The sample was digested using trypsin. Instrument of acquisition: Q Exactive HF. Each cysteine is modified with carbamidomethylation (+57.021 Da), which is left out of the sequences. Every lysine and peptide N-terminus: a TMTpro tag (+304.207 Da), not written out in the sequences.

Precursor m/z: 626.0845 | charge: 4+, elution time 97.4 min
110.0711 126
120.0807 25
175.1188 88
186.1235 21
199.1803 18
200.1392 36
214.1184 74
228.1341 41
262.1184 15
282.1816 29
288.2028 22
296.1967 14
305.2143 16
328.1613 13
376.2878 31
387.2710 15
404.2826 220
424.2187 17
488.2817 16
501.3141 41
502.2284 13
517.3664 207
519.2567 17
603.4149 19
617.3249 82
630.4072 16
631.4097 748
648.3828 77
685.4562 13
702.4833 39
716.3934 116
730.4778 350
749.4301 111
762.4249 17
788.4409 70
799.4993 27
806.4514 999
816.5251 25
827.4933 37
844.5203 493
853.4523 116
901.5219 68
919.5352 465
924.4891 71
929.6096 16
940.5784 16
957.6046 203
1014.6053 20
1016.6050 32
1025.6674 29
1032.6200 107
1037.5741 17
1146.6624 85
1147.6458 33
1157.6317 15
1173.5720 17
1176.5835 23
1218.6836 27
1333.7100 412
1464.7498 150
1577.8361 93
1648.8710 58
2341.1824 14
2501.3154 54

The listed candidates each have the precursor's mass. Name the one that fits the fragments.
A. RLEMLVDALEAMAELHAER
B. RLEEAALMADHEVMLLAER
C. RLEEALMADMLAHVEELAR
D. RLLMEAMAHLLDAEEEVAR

Candidate C, RLEEALMADMLAHVEELAR.

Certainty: confident
Fragment ions: {"Imm-H": 110.0711, "y1+": 175.1188, "intact tag": 305.2143, "y4+": 488.2817, "y5+": 617.3249, "y6+": 716.3934, "y7+": 853.4523, "y8+": 924.4891, "b6+": 1016.6050, "y9+": 1037.5741, "b7+": 1147.6458, "b8+": 1218.6836, "b9+": 1333.7100, "b10+": 1464.7498, "b11+": 1577.8361, "b12+": 1648.8710, "precursor+": 2501.3154}
Further peaks fit a co-eluting peptide: VINVNLIGTFNVIR/3 at m/z 626.05, with y2+ 288.2028, y3+ 387.2710, y4+ 501.3141, b2+ 517.3664, b3+ 631.4097, y5+ 648.3828, b4+ 730.4778, y6+ 749.4301, y7+ 806.4514, b5+ 844.5203, y8+ 919.5352, b6+ 957.6046, y9+ 1032.6200, y10+ 1146.6624